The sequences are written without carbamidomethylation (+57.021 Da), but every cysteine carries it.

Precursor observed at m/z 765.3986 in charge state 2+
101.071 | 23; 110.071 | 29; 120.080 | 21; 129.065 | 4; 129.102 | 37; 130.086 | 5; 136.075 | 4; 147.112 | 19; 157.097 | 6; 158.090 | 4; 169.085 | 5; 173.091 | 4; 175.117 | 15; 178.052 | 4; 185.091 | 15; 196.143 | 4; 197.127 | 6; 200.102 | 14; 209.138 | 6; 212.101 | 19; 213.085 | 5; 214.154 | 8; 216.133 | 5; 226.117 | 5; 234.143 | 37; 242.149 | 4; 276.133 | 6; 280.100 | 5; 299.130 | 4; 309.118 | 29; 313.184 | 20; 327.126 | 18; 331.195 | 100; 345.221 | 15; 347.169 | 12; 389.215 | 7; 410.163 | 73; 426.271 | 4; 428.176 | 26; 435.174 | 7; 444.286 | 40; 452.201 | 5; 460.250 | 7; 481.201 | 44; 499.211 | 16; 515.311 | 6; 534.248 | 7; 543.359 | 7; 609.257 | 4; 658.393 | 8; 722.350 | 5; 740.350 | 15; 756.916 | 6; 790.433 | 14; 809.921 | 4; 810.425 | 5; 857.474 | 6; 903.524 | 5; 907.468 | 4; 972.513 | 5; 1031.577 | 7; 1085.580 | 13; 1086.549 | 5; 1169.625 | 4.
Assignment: (-17.03)-QSQTAQLFQALPSK (0.99)
Chemical formula: C68H108N18O22
Precursor error: -3.9 ppm
Share of listed intensity explained: 72%
Backbone bonds with an ion: 9 of 13
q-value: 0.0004
From protein: Large ribosomal subunit protein uL10 (rplJ, P41103)
Protein's organism: Streptomyces coelicolor
Order taken from the database: Q1-Q3, F8-Q9, A10-L11
Peak identities: {"Q immonium": 101.071, "F immonium": 120.080, "y(1)-H2O": 129.102, "y(1)-NH3": 130.086, "y(1)": 147.112, "internal PS-CO": 157.097, "internal TA": 173.091, "internal PS": 185.091, "internal AQ": 200.102, "internal QL-CO": 214.154, "y(2)-H2O": 216.133, "y(2)": 234.143, "internal QL": 242.149, "internal FQ": 276.133, "a(3)": 299.130, "b(3)-H2O": 309.118, "y(3)-H2O": 313.184, "b(3)": 327.126, "y(3)": 331.195, "internal FQA": 347.169, "internal QLF": 389.215, "b(4)-H2O": 410.163, "y(4)-H2O": 426.271, "b(4)": 428.176, "internal AQLF": 460.250, "b(5)-H2O": 481.201, "b(5)": 499.211, "y(5)": 515.311, "b(6)-H2O": 609.257, "b(7)-H2O": 722.350, "b(7)": 740.350, "y(7)": 790.433, "y(8)": 903.524, "y(9)": 1031.577, "y(10)-NH3": 1085.580}

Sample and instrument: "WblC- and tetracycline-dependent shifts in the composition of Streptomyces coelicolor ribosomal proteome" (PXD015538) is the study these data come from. Species: Streptomyces coelicolor A3(2). Sample conditions: strain: A3(2); material: 70S ribosome fraction; genotype: wblC deletion mutant; treatment: tetracycline; dose: 0.25 µg/ml; time: 2 h. Digestion was done with trypsin. The instrument in this experiment was Q Exactive; ions were fragmented by HCD.